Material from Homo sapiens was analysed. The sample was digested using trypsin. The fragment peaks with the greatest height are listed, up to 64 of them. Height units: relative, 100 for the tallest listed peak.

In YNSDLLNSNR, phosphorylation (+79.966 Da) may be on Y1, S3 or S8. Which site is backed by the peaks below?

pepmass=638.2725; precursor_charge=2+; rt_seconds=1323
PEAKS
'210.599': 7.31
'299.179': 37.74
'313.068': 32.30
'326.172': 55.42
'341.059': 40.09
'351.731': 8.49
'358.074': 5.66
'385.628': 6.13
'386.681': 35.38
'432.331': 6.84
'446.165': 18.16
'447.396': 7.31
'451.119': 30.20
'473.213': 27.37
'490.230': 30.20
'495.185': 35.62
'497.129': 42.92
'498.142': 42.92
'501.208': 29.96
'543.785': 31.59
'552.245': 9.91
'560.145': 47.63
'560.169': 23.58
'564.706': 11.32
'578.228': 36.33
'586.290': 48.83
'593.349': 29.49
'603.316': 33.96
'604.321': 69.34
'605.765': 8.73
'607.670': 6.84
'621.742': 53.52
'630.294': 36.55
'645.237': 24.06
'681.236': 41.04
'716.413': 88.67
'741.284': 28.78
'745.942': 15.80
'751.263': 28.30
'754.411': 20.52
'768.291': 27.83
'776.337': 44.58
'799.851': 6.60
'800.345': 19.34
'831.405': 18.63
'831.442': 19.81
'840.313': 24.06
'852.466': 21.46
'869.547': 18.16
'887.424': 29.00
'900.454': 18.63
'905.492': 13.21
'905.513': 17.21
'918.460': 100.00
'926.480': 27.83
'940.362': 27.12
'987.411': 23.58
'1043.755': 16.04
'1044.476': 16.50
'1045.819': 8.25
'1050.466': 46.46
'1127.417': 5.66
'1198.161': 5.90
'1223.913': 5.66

Checked against b2 at 358.074 and y8 at 918.460: Y1 fits, no fit for S3. The evidence from b4 at 560.145, y6 at 716.413 and y8 at 918.460 fits Y1 and not S8. Answer: Y1 (Y(ph)NSDLLNSNR).

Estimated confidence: high
Marked peaks: 918.460 -> y8, 716.413 -> y6, 586.290 -> y5-NH3, 560.145 -> b4, 341.059 -> b2-NH3, 603.316 -> y5, 490.230 -> y4, 768.291 -> b6-H2O, 473.213 -> y4-NH3, 831.442 -> y7, 900.454 -> y8-H2O, 358.074 -> b2